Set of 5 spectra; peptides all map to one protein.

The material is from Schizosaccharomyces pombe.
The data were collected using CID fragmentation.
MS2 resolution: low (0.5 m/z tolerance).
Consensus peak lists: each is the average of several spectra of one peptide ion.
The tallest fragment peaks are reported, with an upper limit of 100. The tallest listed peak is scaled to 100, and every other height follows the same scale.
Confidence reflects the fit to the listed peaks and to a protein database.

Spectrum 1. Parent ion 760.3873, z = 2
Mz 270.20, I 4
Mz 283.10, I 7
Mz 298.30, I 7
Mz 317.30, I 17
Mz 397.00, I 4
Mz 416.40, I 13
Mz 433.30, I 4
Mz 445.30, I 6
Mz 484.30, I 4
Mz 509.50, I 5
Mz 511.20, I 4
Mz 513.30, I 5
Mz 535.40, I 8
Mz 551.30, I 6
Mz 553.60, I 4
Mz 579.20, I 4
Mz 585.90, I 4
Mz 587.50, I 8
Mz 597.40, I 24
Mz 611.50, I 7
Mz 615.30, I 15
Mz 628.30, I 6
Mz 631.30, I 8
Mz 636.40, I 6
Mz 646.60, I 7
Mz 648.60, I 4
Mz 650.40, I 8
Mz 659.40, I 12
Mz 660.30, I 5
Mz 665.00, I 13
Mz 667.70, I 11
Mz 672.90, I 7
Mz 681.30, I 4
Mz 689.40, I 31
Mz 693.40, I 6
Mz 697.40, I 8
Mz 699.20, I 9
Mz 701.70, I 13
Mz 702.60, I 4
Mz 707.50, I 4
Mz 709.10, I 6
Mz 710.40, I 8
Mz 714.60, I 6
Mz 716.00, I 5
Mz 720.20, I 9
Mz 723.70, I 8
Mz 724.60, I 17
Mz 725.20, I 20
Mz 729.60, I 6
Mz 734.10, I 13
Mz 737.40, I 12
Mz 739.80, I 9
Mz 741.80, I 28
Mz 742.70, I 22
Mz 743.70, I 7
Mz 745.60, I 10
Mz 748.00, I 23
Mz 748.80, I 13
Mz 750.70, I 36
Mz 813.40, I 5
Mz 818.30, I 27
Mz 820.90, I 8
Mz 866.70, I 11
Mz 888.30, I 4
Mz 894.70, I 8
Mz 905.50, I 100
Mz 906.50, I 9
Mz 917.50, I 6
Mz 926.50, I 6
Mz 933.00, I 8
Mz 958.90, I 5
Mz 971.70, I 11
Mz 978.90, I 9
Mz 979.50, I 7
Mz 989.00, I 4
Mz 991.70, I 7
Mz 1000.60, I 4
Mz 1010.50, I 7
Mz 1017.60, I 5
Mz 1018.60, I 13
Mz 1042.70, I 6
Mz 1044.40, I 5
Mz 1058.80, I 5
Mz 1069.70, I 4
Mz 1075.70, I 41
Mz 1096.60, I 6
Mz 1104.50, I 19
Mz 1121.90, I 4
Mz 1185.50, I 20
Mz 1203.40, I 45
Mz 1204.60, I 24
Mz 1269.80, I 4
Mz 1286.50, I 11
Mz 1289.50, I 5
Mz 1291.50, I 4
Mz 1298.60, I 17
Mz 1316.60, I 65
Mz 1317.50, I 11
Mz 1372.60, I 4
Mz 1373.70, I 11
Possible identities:
1. DSIEGISEC(+57.02)IVLGK (confident, 99%)
Ion assignments:
* 317.30 = y3
* 416.40 = y4
* 445.30 = b4
* 484.30 = b5-H2O
* 597.40 = b6-H2O
* 615.30 = b6
* 659.40 = y12^2+
* 689.40 = y6
* 813.40 = b8-H2O
* 905.50 = y8
* 906.50 = y8 iso1
* 1000.60 = y9-H2O
* 1018.60 = y9
* 1075.70 = y10
* 1104.50 = b10
* 1185.50 = b11-H2O
* 1203.40 = b11
* 1204.60 = y11
* 1298.60 = b12-H2O
* 1316.60 = b12
* 1317.50 = b12 iso1
* 1373.70 = b13

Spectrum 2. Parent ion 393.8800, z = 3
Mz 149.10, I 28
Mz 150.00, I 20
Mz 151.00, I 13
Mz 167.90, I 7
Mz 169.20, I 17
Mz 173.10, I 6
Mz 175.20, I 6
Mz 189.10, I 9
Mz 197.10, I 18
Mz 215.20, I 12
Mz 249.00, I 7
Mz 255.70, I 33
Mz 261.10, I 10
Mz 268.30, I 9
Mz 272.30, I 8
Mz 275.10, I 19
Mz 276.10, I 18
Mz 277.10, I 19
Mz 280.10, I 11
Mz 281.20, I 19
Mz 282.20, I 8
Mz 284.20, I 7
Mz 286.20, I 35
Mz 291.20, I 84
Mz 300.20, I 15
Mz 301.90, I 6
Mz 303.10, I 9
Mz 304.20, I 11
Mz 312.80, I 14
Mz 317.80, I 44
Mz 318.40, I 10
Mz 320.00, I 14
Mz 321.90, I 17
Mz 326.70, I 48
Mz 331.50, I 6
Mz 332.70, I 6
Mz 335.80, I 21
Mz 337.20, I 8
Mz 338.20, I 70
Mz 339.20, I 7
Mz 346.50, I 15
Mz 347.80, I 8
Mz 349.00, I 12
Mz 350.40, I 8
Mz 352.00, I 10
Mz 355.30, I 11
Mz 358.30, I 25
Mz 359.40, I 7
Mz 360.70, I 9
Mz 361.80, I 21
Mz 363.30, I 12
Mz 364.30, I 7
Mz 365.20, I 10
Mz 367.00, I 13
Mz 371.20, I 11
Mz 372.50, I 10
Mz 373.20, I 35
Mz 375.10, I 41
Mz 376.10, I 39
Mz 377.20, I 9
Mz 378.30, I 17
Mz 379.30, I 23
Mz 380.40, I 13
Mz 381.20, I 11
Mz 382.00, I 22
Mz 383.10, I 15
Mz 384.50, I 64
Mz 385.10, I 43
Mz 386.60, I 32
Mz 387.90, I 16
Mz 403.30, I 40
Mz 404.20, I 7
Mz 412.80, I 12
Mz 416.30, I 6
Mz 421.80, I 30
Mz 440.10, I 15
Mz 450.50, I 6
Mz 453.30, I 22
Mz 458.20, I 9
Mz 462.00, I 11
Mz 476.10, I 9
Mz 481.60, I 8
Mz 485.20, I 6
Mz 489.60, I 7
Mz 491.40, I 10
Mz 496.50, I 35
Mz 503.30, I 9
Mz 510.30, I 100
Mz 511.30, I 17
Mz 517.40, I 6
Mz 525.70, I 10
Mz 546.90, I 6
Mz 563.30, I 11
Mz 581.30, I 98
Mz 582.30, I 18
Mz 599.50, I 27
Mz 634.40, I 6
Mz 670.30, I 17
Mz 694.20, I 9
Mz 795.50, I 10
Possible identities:
1. DSVLALASFEK (confident, 99%)
Ion assignments:
* 175.20 = a2
* 255.70 = y4^2+
* 284.20 = b3-H2O
* 291.20 = y5^2+
* 300.20 = b6^2+
* 326.70 = b7-H2O^2+
* 335.80 = b7^2+
* 347.80 = y6^2+
* 379.30 = b8^2+
* 440.10 = y8^2+
* 489.60 = y9^2+
* 510.30 = y4
* 511.30 = y4 iso1
* 517.40 = b10^2+
* 581.30 = y5
* 582.30 = y5 iso1
* 599.50 = b6
* 670.30 = b7

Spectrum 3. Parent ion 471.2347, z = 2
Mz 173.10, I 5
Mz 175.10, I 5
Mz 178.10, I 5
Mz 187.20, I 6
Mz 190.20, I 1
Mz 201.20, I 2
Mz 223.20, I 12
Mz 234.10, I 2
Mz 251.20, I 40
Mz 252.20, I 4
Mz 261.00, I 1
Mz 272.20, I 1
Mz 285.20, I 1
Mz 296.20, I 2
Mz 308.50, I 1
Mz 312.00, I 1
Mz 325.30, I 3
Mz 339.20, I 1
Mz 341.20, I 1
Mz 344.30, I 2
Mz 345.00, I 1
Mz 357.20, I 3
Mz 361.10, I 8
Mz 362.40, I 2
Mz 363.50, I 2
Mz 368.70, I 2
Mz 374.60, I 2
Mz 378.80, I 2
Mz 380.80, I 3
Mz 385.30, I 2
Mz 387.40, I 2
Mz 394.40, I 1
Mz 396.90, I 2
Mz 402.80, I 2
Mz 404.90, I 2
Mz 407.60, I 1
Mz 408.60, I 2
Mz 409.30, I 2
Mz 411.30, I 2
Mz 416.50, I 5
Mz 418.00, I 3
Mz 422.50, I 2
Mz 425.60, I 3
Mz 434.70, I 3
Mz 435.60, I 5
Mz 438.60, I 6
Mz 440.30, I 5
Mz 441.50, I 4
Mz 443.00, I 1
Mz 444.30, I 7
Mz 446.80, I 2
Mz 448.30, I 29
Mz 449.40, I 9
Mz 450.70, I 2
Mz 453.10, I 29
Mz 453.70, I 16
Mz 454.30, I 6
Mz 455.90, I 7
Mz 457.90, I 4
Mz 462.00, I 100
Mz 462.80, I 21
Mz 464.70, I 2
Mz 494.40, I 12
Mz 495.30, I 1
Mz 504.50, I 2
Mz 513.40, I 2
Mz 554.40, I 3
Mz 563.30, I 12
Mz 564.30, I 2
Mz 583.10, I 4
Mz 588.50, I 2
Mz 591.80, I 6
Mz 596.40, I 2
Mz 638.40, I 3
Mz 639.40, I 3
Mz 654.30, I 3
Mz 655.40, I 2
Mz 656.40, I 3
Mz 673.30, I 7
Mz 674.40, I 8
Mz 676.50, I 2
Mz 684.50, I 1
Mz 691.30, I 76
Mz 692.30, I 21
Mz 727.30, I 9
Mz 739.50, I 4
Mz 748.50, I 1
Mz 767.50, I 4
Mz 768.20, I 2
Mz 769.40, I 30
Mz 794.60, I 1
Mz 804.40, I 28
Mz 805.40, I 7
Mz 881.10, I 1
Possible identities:
1. HLQDC(+57.02)IR (confident, 99%)
Ion assignments:
* 175.10 = y1
* 223.20 = a2
* 251.20 = b2
* 361.10 = b3-H2O
* 448.30 = y3
* 449.40 = y3 iso1
* 462.00 = prec-H2O^2+
* 494.40 = b4
* 495.30 = b4 iso1
* 563.30 = y4
* 564.30 = y4 iso1
* 654.30 = b5
* 673.30 = y5-H2O
* 674.40 = y5-NH3
* 691.30 = y5
* 692.30 = y5 iso1
* 767.50 = b6
* 804.40 = y6
* 805.40 = y6 iso1

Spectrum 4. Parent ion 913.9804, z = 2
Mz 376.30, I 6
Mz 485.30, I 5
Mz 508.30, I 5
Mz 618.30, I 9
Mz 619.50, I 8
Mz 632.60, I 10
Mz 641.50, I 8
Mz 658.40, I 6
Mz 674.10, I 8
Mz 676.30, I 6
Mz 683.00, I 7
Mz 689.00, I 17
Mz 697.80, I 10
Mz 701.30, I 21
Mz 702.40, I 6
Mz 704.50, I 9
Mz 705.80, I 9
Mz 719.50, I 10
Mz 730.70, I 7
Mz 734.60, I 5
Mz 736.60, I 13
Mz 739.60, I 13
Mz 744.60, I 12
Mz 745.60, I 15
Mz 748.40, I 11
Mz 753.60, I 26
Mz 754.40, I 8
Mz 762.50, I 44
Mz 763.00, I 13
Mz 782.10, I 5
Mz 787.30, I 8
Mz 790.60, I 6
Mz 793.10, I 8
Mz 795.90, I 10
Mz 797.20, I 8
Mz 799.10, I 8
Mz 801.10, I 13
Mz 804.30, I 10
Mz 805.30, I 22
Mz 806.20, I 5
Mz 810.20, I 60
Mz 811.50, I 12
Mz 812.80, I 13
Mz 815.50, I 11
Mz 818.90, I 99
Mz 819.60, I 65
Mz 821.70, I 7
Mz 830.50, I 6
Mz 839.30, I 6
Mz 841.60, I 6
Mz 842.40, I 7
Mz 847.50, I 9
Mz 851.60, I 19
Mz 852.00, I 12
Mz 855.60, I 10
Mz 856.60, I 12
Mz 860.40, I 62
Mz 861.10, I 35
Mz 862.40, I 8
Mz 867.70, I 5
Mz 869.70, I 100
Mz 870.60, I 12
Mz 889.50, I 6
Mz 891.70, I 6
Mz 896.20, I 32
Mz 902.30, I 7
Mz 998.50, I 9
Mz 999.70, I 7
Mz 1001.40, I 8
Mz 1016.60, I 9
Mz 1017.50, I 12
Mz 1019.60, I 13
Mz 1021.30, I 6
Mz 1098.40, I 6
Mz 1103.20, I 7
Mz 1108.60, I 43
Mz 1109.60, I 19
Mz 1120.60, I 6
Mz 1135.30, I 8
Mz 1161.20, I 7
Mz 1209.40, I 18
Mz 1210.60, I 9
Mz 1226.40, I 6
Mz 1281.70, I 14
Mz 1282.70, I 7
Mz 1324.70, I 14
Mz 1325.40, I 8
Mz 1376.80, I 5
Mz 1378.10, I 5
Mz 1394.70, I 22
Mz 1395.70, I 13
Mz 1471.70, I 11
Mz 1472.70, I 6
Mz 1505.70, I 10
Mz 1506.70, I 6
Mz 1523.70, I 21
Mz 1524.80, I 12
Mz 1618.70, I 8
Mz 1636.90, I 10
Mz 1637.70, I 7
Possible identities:
1. ELLFDTPSLHQLEITA (confident, 99%)
Ion assignments:
* 485.30 = b4-H2O
* 618.30 = b5
* 701.30 = b6-H2O
* 702.40 = b6-H2O iso1
* 736.60 = y13^2+
* 762.50 = b13^2+
* 793.10 = y14^2+
* 811.50 = y7
* 818.90 = b14^2+
* 869.70 = b15^2+
* 998.50 = b9-H2O
* 1016.60 = b9
* 1108.60 = y10
* 1109.60 = y10 iso1
* 1281.70 = b11
* 1282.70 = b11 iso1
* 1324.70 = y12
* 1376.80 = b12-H2O
* 1394.70 = b12
* 1395.70 = b12 iso1
* 1471.70 = y13
* 1472.70 = y13 iso1
* 1505.70 = b13-H2O
* 1523.70 = b13
* 1524.80 = b13 iso1
* 1636.90 = b14

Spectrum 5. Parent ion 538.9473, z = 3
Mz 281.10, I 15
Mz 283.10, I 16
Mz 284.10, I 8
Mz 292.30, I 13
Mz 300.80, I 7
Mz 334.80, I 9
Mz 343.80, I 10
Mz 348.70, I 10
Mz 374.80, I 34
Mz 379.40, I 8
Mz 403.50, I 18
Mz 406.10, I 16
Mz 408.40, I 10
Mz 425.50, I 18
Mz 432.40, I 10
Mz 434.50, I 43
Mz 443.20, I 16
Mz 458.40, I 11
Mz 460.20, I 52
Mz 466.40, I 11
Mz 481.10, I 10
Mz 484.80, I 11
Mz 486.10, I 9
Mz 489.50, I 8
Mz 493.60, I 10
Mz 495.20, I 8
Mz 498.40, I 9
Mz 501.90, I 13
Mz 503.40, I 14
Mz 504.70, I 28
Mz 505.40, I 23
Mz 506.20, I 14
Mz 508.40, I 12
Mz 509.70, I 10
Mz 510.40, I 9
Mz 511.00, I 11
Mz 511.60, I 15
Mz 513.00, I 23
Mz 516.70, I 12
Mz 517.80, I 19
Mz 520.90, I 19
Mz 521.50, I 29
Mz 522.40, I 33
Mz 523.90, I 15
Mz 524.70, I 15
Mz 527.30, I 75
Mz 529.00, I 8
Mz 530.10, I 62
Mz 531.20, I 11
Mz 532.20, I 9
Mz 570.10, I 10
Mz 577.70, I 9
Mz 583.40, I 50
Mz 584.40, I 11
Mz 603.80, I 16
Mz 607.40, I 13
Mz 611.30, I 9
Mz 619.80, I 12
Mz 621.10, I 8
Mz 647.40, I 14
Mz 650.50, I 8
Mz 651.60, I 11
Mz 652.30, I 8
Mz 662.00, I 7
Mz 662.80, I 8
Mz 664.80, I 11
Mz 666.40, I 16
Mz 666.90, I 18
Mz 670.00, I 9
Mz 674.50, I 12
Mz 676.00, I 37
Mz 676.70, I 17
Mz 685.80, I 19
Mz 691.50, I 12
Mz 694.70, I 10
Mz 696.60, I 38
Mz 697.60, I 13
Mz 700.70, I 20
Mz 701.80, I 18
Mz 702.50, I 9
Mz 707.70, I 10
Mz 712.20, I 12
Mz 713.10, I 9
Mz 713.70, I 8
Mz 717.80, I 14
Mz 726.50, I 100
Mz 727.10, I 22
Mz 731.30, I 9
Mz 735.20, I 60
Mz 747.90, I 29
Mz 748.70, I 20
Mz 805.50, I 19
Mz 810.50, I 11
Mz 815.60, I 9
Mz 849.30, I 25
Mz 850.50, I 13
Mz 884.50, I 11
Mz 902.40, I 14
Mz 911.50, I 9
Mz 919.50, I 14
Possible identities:
1. HLQFGINGPEEFVK (confident, 99%)
Ion assignments:
* 374.80 = y6^2+
* 379.40 = b3
* 403.50 = y7^2+
* 406.10 = b7^2+
* 434.50 = b8^2+
* 460.20 = y8^2+
* 522.40 = y4
* 583.40 = b5
* 584.40 = b5 iso1
* 696.60 = b6
* 697.60 = b6 iso1
* 735.20 = b13^2+
* 805.50 = y7
* 810.50 = b7
* 919.50 = y8

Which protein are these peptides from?
DNA-directed RNA polymerase III subunit rpc1 (rpc1, O94666).

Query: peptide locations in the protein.
HLQFGINGPEEFVK (15-28), HLQDCIR (397-403), DSVLALASFEK (1327-1337), DSIEGISECIVLGK (1352-1365), ELLFDTPSLHQLEITA (1390-1405).

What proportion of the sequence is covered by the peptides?
Of 1405 residues, they cover 62 (4%).